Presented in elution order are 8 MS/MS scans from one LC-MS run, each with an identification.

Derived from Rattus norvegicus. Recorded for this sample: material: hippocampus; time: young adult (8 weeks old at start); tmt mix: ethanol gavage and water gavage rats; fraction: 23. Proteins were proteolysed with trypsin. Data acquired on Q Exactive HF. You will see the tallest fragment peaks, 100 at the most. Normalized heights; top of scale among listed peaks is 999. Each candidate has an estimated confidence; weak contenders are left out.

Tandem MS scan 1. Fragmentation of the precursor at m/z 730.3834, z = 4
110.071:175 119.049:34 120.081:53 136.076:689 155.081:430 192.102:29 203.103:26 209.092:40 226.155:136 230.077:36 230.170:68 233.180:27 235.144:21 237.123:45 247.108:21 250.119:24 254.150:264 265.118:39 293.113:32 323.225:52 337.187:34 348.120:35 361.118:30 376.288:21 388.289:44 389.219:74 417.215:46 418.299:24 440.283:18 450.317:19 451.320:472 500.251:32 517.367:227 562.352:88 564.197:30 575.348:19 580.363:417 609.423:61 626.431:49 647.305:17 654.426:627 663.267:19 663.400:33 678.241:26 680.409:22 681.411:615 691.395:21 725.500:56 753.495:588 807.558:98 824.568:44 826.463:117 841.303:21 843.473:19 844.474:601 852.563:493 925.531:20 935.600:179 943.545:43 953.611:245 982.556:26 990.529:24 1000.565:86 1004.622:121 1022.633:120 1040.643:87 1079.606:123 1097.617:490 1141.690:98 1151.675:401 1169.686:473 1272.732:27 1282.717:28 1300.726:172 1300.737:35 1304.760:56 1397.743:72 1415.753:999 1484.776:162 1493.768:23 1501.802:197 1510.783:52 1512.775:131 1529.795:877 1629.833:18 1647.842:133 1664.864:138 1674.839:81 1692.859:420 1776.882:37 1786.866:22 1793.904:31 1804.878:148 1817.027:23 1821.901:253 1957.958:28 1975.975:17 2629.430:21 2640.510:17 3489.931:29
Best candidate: [TMTpro]-VIHVVTSEMDNYEPGVYTEK[TMTpro] 0.99
Ion assignments:
* 1415.753 = b10
* 1529.795 = b11
* 136.076 = Y immonium
* 654.426 = b3
* 681.411 = y3
* 844.474 = y4
* 753.495 = b4
* 852.563 = b5
* 1097.617 = y7
* 1169.686 = b8
* 451.320 = y1
* 155.081 = internal PG
* 1692.859 = b12
* 580.363 = y2
* 1151.675 = b8-H2O
* 254.150 = internal PGV
* 1821.901 = b13
* 953.611 = b6
* 517.367 = b2
* 1501.802 = a11
* 935.600 = b6-H2O
* 110.071 = H immonium
* 1300.726 = b9
* 1804.878 = b13-NH3
* 1664.864 = a12
* 1512.775 = b11-NH3
* 1079.606 = y7-H2O
* 1022.633 = b7-H2O
* 826.463 = y4-H2O
* 1141.690 = a8
* 562.352 = y2-H2O
* 1040.643 = b7
* 1000.565 = y6
* 1674.839 = b12-H2O
* 1397.743 = b10-H2O
* 725.500 = a4
* 626.431 = a3
* 417.215 = internal PGVY
* 237.123 = internal YT-CO
* 824.568 = a5
* 943.545 = y5
* 265.118 = internal YT
* 230.077 = internal DN
* 348.120 = internal SEM
* 663.400 = y3-H2O
* 293.113 = internal YE
* 1793.904 = a13
* 361.118 = internal MDN
* 1282.717 = b9-H2O
* 1957.958 = b15-H2O
* 1272.732 = a9
* 982.556 = y6-H2O
* 247.108 = internal YT-H2O
* 376.288 = a1
* 925.531 = y5-H2O
* 647.305 = internal PGVYTE
* 1975.975 = b15

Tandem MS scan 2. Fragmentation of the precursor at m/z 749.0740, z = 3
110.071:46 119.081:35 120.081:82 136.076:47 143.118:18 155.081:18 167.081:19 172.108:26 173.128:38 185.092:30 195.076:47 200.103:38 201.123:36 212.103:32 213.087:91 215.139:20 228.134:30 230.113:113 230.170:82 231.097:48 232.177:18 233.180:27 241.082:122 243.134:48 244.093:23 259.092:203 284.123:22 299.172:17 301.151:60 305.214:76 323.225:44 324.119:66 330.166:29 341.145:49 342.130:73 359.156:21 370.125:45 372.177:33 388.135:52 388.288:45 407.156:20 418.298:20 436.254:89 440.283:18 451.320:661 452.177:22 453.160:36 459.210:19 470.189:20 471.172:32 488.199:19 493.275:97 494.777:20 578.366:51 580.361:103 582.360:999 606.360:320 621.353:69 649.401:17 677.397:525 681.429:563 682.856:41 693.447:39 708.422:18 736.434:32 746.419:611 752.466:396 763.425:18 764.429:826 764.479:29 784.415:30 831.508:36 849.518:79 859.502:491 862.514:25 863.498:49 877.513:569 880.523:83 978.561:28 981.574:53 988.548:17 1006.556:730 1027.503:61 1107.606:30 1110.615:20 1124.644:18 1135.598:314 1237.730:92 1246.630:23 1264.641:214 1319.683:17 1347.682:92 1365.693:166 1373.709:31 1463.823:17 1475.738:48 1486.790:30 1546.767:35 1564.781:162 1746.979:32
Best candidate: [TMTpro]-MGIASIEEETQAVMK[TMTpro] 0.99
Ion assignments:
* 582.360 = y2
* 764.429 = b5
* 1006.556 = b7
* 451.320 = y1
* 746.419 = b5-H2O
* 877.513 = b6
* 681.429 = y3
* 677.397 = b4
* 859.502 = b6-H2O
* 752.466 = y4
* 606.360 = b3
* 1135.598 = b8
* 1264.641 = b9
* 259.092 = internal EE
* 1365.693 = b10
* 1564.781 = b12
* 241.082 = internal EE-H2O
* 230.113 = internal TQ
* 493.275 = b2
* 1347.682 = b10-H2O
* 213.087 = internal ET-H2O
* 436.254 = b1
* 880.523 = y5
* 849.518 = a6
* 305.214 = cleaved tag
* 301.151 = internal TQA
* 981.574 = y6
* 388.135 = internal EEE
* 578.366 = a3
* 341.145 = internal ETQ-H2O
* 863.498 = y5-NH3
* 243.134 = internal IE
* 1475.738 = b11-H2O
* 231.097 = internal ET
* 370.125 = internal EEE-H2O
* 173.128 = internal SI-CO
* 200.103 = internal QA
* 201.123 = internal SI
* 1546.767 = b12-H2O
* 372.177 = internal IEE
* 736.434 = a5
* 212.103 = internal TQ-H2O
* 1107.606 = a8
* 330.166 = internal SIE
* 978.561 = a7
* 172.108 = internal QA-CO
* 1246.630 = b9-H2O
* 359.156 = internal ETQ
* 1110.615 = y7
* 215.139 = internal IE-CO
* 488.199 = internal EETQ
* 459.210 = internal SIEE
* 299.172 = internal QAV
* 988.548 = b7-H2O
* 649.401 = a4

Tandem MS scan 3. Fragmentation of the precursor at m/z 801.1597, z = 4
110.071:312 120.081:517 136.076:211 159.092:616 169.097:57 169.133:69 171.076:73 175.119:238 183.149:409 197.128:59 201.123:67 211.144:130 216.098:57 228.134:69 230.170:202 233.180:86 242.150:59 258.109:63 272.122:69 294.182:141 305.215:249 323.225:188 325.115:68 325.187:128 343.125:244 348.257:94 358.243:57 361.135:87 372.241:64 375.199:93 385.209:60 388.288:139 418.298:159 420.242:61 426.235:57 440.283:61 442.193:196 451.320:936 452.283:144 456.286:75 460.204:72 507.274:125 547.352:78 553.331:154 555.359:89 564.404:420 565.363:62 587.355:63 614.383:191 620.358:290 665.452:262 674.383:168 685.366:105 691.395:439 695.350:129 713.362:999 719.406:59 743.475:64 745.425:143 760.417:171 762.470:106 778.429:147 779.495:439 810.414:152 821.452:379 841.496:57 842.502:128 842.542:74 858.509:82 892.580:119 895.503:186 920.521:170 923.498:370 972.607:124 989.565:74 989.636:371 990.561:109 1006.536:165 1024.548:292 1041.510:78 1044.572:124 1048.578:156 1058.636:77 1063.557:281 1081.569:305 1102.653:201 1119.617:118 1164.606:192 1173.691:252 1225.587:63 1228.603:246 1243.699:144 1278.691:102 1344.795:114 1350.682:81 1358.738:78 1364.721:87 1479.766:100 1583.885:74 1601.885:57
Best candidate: [TMTpro]-DSLASTSSDGLGSLQNSGTAQVFSLVAER 0.99
Ion assignments:
* 120.081 = F immonium
* 691.395 = b4
* 821.452 = y7
* 620.358 = b3
* 305.215 = cleaved tag
* 175.119 = y1
* 760.417 = b5-H2O
* 920.521 = y8
* 674.383 = y6
* 1048.578 = y9
* 778.429 = b5
* 294.182 = y5²⁺
* 507.274 = b2
* 1119.617 = y10
* 375.199 = y3
* 1364.721 = y13
* 1225.587 = b10
* 587.355 = y5
* 420.242 = b1

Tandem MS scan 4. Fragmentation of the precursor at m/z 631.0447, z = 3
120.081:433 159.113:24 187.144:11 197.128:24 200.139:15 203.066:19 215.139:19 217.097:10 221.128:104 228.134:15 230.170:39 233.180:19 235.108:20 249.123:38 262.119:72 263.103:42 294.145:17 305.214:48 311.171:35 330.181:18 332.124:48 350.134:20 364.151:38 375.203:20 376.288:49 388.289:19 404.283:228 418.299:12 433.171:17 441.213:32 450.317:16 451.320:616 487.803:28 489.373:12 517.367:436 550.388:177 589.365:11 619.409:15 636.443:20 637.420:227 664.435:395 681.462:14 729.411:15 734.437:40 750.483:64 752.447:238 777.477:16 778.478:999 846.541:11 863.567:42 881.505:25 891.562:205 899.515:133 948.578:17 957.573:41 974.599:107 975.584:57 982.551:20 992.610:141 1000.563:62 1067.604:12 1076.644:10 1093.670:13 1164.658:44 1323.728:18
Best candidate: [TMTpro]-VLFNITFDSVK[TMTpro] 0.99
Ion assignments:
* 778.478 = b4
* 451.320 = y1
* 517.367 = b2
* 120.081 = F immonium
* 664.435 = b3
* 752.447 = y4
* 404.283 = b1
* 637.420 = y3
* 891.562 = b5
* 550.388 = y2
* 992.610 = b6
* 899.515 = y5
* 974.599 = b6-H2O
* 221.128 = internal TF-CO
* 262.119 = internal FN
* 750.483 = a4
* 1000.563 = y6
* 975.584 = b6-NH3
* 376.288 = a1
* 332.124 = internal FDS-H2O
* 305.214 = cleaved tag
* 263.103 = internal FD
* 863.567 = a5
* 734.437 = y4-H2O
* 364.151 = internal TFD
* 249.123 = internal TF
* 881.505 = y5-H2O
* 197.128 = internal IT-H2O
* 982.551 = y6-H2O
* 636.443 = a3
* 350.134 = internal FDS
* 235.108 = internal FD-CO
* 375.203 = internal LFN
* 203.066 = internal DS
* 215.139 = internal IT
* 1323.728 = b9-H2O
* 200.139 = internal NI-CO
* 619.409 = y3-H2O
* 228.134 = internal NI
* 489.373 = a2
* 187.144 = internal IT-CO

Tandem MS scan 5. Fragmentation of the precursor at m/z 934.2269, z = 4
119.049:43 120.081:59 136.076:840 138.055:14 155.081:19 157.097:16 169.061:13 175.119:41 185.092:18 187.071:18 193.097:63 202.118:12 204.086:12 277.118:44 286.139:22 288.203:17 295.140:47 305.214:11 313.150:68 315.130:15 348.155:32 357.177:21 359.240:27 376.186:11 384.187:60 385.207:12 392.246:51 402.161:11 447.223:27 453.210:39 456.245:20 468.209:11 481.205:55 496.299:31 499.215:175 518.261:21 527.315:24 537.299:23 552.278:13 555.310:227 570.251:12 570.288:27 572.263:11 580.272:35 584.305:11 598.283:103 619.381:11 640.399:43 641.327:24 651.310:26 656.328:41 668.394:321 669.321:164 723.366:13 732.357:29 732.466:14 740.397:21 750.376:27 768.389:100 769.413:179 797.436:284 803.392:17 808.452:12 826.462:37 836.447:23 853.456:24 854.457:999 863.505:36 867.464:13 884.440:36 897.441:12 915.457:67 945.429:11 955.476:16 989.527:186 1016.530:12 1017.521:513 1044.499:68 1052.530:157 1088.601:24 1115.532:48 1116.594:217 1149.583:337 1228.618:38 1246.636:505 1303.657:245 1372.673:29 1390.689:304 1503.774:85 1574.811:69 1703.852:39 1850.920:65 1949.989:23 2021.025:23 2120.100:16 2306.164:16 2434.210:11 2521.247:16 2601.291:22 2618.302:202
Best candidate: [TMTpro]-SYIEGYVPSQADVAVFEAISGPPPADLC[Carbamidomethyl]HALR 0.99
Ion assignments:
* 854.457 = b5
* 136.076 = Y immonium
* 1017.521 = b6
* 1246.636 = y11
* 1149.583 = y10
* 668.394 = b3
* 1390.689 = y13
* 797.436 = b4
* 1303.657 = y12
* 555.310 = b2
* 1116.594 = b7
* 2618.302 = y25
* 989.527 = a6
* 769.413 = y6
* 499.215 = internal PSQAD
* 1052.530 = y9
* 598.283 = internal PSQADV
* 1503.774 = y14
* 1574.811 = y15
* 313.150 = internal PSQ
* 1850.920 = y17
* 384.187 = internal PSQA
* 120.081 = F immonium
* 392.246 = b1
* 295.140 = internal PSQ-H2O
* 277.118 = internal FE
* 640.399 = a3
* 175.119 = y1
* 656.328 = y5
* 1703.852 = y16
* 1228.618 = y11-H2O
* 826.462 = a5
* 884.440 = y7
* 348.155 = internal FEA
* 496.299 = y4
* 1372.673 = y13-H2O
* 359.240 = y3
* 447.223 = internal YVPS
* 1088.601 = a7
* 527.315 = a2
* 537.299 = b2-H2O
* 836.447 = b5-H2O
* 2021.025 = y19
* 1949.989 = y18
* 2601.291 = y25-NH3
* 286.139 = internal ADV
* 518.261 = y9-NH3²⁺
* 357.177 = internal ADVA
* 155.081 = internal GP
* 185.092 = internal PS
* 187.071 = internal EG
* 288.203 = y2
* 157.097 = internal PS-CO
* 2120.100 = y20
* 2521.247 = y24
* 955.476 = y8
* 2306.164 = y22
* 315.130 = internal QAD
* 169.061 = internal EG-H2O
* 385.207 = y6²⁺
* 2434.210 = y23
* 402.161 = internal SQAD
* 376.186 = internal VFE
* 305.214 = cleaved tag

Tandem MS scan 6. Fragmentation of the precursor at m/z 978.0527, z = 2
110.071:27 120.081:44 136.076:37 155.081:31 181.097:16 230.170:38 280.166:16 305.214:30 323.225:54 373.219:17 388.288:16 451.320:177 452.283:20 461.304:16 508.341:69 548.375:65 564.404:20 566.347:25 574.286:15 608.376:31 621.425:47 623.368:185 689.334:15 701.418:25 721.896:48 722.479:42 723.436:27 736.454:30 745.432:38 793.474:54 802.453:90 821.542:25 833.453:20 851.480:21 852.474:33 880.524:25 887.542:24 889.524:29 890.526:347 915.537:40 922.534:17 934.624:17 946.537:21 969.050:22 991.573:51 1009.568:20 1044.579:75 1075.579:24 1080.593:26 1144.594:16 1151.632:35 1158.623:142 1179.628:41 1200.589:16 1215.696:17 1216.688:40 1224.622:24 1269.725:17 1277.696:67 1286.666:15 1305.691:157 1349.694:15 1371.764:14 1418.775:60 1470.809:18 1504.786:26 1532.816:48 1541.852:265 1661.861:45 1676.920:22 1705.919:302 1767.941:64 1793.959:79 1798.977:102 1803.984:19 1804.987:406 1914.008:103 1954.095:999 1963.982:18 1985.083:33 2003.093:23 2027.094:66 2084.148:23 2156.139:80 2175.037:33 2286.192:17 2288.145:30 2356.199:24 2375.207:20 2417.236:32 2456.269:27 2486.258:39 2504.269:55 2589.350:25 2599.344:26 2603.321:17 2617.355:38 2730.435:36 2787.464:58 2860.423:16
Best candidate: [TMTpro]-FFSFIEGC[Carbamidomethyl]LVK[TMTpro] 0.90
Ion assignments:
* 451.320 = y1
* 120.081 = F immonium
* 305.214 = cleaved tag
* 1504.786 = b10
* 880.524 = y5
* 1075.579 = b6
* 969.050 = p-H2O²⁺
* 946.537 = b5
* 833.453 = b4
* 1009.568 = y6
* 452.283 = b1
* 1269.725 = y8

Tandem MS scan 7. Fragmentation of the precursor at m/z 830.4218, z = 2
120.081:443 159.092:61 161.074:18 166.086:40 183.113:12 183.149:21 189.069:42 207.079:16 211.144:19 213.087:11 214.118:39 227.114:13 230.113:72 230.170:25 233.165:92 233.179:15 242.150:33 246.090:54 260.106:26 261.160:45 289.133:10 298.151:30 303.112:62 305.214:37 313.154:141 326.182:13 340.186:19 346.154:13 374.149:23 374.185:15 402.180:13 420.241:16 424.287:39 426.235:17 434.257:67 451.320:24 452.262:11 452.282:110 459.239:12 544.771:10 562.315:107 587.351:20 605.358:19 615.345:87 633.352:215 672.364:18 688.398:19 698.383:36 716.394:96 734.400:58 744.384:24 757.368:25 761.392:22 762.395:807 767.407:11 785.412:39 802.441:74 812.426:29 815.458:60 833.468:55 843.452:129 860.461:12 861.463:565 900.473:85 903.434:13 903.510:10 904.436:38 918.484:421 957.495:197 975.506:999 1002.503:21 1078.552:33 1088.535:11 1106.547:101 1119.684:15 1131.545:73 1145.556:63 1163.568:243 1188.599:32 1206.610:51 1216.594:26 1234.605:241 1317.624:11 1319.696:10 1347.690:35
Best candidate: [TMTpro]-EQAEVGGMGALFF 0.99
Ion assignments:
* 975.506 = b7
* 762.395 = b4
* 861.463 = b5
* 120.081 = F immonium
* 918.484 = b6
* 1163.568 = b9
* 1234.605 = b10
* 633.352 = b3
* 957.495 = b7-H2O
* 313.154 = y2
* 843.452 = b5-H2O
* 562.315 = b2
* 1106.547 = b8
* 233.165 = internal LF-CO
* 615.345 = b3-H2O
* 900.473 = b6-H2O
* 434.257 = b1
* 1145.556 = b9-H2O
* 303.112 = internal GGMG
* 734.400 = a4
* 833.468 = a5
* 246.090 = internal GGM
* 1206.610 = a10
* 261.160 = internal LF
* 189.069 = internal GM
* 166.086 = y1
* 214.118 = internal VGG
* 305.214 = cleaved tag
* 1347.690 = b11
* 242.150 = internal GAL
* 1078.552 = a8
* 260.106 = internal MGA
* 1216.594 = b10-H2O
* 744.384 = b4-H2O
* 605.358 = a3
* 161.074 = internal GM-CO
* 426.235 = y3
* 1088.535 = b8-H2O
* 1319.696 = a11

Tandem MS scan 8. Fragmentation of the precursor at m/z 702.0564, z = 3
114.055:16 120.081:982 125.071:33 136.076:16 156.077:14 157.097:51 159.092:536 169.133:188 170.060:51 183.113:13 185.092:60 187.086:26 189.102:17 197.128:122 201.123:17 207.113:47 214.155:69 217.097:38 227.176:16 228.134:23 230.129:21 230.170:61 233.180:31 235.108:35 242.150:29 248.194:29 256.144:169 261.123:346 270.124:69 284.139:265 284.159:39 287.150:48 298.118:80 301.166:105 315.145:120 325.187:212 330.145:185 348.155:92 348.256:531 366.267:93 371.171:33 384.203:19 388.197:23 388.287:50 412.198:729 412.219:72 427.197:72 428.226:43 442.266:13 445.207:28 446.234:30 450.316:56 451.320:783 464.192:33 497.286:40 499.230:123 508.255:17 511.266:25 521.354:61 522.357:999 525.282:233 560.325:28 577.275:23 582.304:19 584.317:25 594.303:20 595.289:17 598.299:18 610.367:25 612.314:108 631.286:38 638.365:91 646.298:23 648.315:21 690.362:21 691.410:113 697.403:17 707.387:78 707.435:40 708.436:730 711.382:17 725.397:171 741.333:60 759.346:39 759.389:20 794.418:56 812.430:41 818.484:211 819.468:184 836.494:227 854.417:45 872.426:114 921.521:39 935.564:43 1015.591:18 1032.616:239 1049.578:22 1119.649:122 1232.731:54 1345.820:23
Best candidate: [Acetyl]-AFSPWQILSPVQWAK[TMTpro] 0.99
Ion assignments:
* 522.357 = y2
* 120.081 = F immonium
* 451.320 = y1
* 708.436 = y3
* 412.198 = internal PWQ
* 159.092 = W immonium
* 261.123 = b2
* 284.139 = internal PW
* 1032.616 = y6
* 525.282 = internal PWQI
* 836.494 = y4
* 325.187 = internal PVQ
* 818.484 = y4-H2O
* 169.133 = internal PV-CO
* 330.145 = b3-H2O
* 819.468 = y4-NH3
* 725.397 = internal PWQILS
* 256.144 = internal PW-CO
* 499.230 = internal SPWQ
* 1119.649 = y7
* 197.128 = internal PV
* 315.145 = internal WQ
* 872.426 = b7
* 691.410 = y3-NH3
* 348.155 = b3
* 638.365 = internal PWQIL
* 427.197 = b4-H2O
* 412.219 = internal SPVQ
* 214.155 = internal QI-CO
* 741.333 = b6-H2O
* 185.092 = internal SP
* 1232.731 = y8
* 157.097 = internal SP-CO
* 287.150 = internal WQ-CO
* 207.113 = internal FS-CO
* 854.417 = b7-H2O
* 935.564 = y5
* 428.226 = internal WQI
* 759.346 = b6
* 284.159 = internal SPV
* 217.097 = internal FS-H2O
* 631.286 = b5
* 235.108 = internal FS
* 371.171 = internal SPW
* 242.150 = internal QI
* 445.207 = b4
* 560.325 = y7²⁺
* 511.266 = internal PVQW
* 1345.820 = y9
* 228.134 = internal VQ
* 582.304 = internal PVQWA
* 1015.591 = y6-NH3
* 201.123 = internal LS
* 227.176 = internal IL
* 114.055 = b1
* 442.266 = internal QILS
* 183.113 = internal LS-H2O